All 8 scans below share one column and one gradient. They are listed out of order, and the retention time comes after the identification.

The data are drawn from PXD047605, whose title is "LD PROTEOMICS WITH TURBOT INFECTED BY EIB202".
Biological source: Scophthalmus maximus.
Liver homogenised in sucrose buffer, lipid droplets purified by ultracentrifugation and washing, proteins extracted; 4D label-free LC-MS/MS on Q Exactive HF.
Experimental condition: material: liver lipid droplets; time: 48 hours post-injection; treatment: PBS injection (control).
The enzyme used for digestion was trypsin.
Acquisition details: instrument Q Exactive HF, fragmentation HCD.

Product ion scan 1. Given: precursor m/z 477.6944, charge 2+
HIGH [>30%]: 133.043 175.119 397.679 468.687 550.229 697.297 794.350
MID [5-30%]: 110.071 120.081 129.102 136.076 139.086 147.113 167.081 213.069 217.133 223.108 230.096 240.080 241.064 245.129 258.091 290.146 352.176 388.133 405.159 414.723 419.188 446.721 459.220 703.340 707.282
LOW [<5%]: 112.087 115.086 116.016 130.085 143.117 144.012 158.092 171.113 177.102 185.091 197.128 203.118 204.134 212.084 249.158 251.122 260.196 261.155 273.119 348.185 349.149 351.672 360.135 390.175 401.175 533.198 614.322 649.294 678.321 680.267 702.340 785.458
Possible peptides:
- C[Carbamidomethyl]PFMEDR (confidence 0.99)
Peak annotations: 112.087 (immonium R-NH3), 120.081 (immonium F), 133.043 (a1+), 158.092 (y1-NH3+), 175.119 (y1+), 217.133 (int. PF-CO), 230.096 (a2+), 240.080 (b2-H2O+), 245.129 (int. PF), 258.091 (b2+), 273.119 (y2-NH3+), 290.146 (y2+), 349.149 (y5++), 397.679 (y6++), 401.175 (y3-H2O+), 405.159 (b3+), 419.188 (y3+), 468.687 (precursor-H2O++), 533.198 (y4-NH3+), 550.229 (y4+), 680.267 (y5-NH3+), 697.297 (y5+), 794.350 (y6+)
Eluted at 12.9 min

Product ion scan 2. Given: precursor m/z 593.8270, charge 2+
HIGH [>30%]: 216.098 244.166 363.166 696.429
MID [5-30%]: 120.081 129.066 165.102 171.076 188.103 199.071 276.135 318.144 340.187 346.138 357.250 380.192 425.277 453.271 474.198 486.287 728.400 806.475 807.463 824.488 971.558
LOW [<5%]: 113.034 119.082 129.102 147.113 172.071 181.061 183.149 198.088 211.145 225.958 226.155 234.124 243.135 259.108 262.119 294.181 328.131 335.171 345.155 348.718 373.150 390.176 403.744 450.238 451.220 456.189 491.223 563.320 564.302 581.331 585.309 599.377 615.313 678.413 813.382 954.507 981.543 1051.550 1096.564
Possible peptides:
- TNFQPLEIPK (confidence 0.99)
Peak annotations: 120.081 (immonium F), 129.102 (y1-H2O+), 147.113 (y1+), 183.149 (int. PL-CO), 188.103 (a2+), 198.088 (b2-H2O+), 199.071 (b2-NH3+), 211.145 (int. PL), 216.098 (b2+), 226.155 (y2-H2O+), 234.124 (int. NF-CO), 243.135 (int. LE), 244.166 (y2+), 262.119 (int. NF), 276.135 (int. FQ), 335.171 (a3+), 340.187 (int. PLE), 345.155 (b3-H2O+), 346.138 (b3-NH3+), 348.718 (y6++), 357.250 (y3+), 363.166 (b3+), 390.176 (int. NFQ), 403.744 (y7-H2O++), 453.271 (int. PLEI), 474.198 (b4-NH3+), 486.287 (y4+), 491.223 (b4+), 585.309 (precursor-NH3++), 599.377 (y5+), 678.413 (y6-H2O+), 696.429 (y6+), 806.475 (y7-H2O+), 807.463 (y7-NH3+), 813.382 (b7-NH3+), 824.488 (y7+), 971.558 (y8+)
Eluted at 41.5 min

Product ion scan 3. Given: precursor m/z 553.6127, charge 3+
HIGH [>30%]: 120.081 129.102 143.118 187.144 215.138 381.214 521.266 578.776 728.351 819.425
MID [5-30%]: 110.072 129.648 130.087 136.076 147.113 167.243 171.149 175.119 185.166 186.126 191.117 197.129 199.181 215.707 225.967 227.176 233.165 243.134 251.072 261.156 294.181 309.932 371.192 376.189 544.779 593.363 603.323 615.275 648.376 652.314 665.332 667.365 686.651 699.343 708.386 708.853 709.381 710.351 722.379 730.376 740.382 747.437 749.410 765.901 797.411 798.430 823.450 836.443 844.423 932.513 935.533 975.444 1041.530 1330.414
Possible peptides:
- ELLFDPFGHNSNLR (confidence 0.99)
Peak annotations: 110.072 (immonium H), 120.081 (immonium F), 175.119 (y1+), 215.138 (a2+), 243.134 (b2+), 376.189 (int. LFD), 521.266 (y9++), 578.776 (y10++), 603.323 (y5+), 652.314 (y11++), 708.853 (y12++), 740.382 (y6+), 844.423 (b7-H2O+), 1041.530 (y9+)
Eluted at 56.2 min

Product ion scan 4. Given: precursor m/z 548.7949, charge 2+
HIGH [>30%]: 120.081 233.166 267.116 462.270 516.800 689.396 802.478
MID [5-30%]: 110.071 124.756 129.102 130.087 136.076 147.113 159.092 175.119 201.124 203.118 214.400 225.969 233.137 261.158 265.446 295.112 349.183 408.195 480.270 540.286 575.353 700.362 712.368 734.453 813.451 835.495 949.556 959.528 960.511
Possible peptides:
- M[Oxidation]FLNLLSSR (confidence 0.99)
Peak annotations: 120.081 (immonium F), 175.119 (y1+), 201.124 (int. LS), 233.166 (int. FL-CO), 261.158 (int. FL), 267.116 (a2+), 295.112 (b2+), 349.183 (y3+), 408.195 (b3+), 462.270 (y4+), 516.800 (precursor-CH4SO++), 540.286 (precursor-NH3++), 575.353 (y5+), 689.396 (y6+), 802.478 (y7+), 949.556 (y8+)
Eluted at 50.5 min

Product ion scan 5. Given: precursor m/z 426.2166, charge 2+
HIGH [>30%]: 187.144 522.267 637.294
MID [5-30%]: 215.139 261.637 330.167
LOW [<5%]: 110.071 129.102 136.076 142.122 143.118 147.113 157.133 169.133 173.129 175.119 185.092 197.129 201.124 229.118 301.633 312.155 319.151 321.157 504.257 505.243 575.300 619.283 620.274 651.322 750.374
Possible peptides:
- TLDPSYR (confidence 0.95)
Peak annotations: 136.076 (immonium Y), 175.119 (y1+), 185.092 (int. PS), 187.144 (a2+), 197.129 (b2-H2O+), 201.124 (int. LD-CO), 215.139 (b2+), 229.118 (int. LD), 261.637 (y4++), 312.155 (b3-H2O+), 319.151 (y5++), 321.157 (y2-NH3+), 330.167 (b3+), 504.257 (y4-H2O+), 505.243 (y4-NH3+), 522.267 (y4+), 619.283 (y5-H2O+), 637.294 (y5+), 750.374 (y6+)
Eluted at 9.3 min

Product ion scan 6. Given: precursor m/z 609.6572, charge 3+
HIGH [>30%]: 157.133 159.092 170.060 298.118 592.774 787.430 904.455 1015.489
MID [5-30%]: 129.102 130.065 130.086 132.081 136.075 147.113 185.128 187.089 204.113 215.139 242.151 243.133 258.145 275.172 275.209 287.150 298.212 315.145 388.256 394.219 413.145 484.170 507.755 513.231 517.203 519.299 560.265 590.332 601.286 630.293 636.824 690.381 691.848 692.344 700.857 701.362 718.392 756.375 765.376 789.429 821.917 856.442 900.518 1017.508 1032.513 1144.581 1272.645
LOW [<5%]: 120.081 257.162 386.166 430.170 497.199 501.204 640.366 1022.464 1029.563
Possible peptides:
- ALLEQGADELPAQTDKK (confidence 0.99)
Peak annotations: 129.102 (y1-H2O+), 130.086 (y1-NH3+), 147.113 (y1+), 157.133 (a2+), 185.128 (b2+), 275.209 (y2+), 298.212 (b3+), 386.166 (int. EQGA), 394.219 (y7++), 513.231 (int. PAQTD), 636.824 (y12++), 690.381 (y6+), 691.848 (y13-H2O++), 692.344 (y13-NH3++), 700.857 (y13++), 701.362 (y13++ 13C), 756.375 (y14-H2O++), 765.376 (y14++), 787.430 (y7+), 821.917 (y15++), 900.518 (y8+), 1029.563 (y9+), 1144.581 (y10+), 1272.645 (y12+)
Likely interfering peptide: WQDAQAMLQK/2 at m/z 609.80, with 275.172 (y2+), 315.145 (b2+), 388.256 (y3+), 430.170 (b3+), 519.299 (y4+), 590.332 (y5+), 718.392 (y6+), 789.429 (y7+), 904.455 (y8+), 1032.513 (y9+)
Eluted at 23.6 min

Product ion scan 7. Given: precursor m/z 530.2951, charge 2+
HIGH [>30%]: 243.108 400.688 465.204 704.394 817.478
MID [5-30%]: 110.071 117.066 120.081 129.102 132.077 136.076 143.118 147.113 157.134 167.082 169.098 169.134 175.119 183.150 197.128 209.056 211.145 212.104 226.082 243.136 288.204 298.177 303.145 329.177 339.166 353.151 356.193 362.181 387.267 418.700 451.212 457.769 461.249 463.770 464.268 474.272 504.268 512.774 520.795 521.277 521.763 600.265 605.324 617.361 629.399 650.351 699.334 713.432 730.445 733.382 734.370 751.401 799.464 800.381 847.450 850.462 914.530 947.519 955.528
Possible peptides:
- NQLSSEILR (confidence 0.99)
Peak annotations: 175.119 (y1+), 226.082 (b2-NH3+), 243.108 (b2+), 288.204 (y2+), 339.166 (b3-NH3+), 356.193 (b3+), 464.268 (y8-H2O++), 617.361 (y5+), 704.394 (y6+), 799.464 (y7-H2O+), 817.478 (y7+)
Likely interfering peptide: LPVTPGSVYK/2 at m/z 530.81, with 147.113 (y1+), 211.145 (b2+), 650.351 (y6+), 751.401 (y7+), 850.462 (y8+), 947.519 (y9+)
Eluted at 24.9 min

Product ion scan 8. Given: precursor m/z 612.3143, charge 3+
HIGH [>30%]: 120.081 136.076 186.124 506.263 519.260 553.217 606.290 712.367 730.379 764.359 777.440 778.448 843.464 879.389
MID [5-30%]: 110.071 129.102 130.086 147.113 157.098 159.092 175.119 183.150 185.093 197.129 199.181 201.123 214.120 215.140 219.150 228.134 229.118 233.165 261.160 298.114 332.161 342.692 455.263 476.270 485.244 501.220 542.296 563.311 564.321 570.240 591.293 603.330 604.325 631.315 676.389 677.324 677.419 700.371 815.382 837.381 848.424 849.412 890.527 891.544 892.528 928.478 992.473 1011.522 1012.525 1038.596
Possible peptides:
- EILM[Oxidation]QVLLDSASPM[Oxidation]QK (confidence 0.99)
Peak annotations: 129.102 (y1-H2O+), 130.086 (y1-NH3+), 147.113 (y1+), 215.140 (a2+), 455.263 (y4-CH4SO+), 485.244 (b4-H2O+), 519.260 (y4+), 542.296 (y5-CH4SO+), 606.290 (y5+), 631.315 (b5+), 677.324 (y6+), 712.367 (b6-H2O+), 730.379 (b6+), 764.359 (y7+), 843.464 (b7+), 879.389 (y8+), 928.478 (y9-CH4SO+), 992.473 (y9+)
Eluted at 52.1 min